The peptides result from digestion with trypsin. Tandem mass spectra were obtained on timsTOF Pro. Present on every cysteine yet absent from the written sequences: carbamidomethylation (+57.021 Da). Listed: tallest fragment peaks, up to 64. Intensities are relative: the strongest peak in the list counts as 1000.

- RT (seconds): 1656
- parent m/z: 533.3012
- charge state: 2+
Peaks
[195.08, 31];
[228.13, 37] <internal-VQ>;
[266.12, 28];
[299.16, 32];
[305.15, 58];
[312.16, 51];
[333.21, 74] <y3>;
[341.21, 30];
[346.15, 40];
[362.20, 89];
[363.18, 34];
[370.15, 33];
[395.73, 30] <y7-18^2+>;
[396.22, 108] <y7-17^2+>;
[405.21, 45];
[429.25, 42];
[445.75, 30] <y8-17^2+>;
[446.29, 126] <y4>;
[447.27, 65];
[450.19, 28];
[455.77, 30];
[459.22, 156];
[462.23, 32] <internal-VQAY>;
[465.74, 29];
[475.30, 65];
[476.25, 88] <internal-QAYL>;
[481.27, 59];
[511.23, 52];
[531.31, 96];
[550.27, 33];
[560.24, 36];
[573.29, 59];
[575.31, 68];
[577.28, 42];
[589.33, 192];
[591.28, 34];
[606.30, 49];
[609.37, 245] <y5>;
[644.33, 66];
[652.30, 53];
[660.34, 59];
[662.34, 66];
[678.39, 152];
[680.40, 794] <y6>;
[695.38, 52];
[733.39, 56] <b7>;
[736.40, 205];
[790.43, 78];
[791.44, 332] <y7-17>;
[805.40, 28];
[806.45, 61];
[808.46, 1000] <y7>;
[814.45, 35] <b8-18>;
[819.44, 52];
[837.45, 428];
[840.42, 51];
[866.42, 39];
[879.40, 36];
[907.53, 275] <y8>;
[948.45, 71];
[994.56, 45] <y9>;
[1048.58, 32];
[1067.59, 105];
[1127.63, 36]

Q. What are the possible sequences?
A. ASVQAYLVSK - very high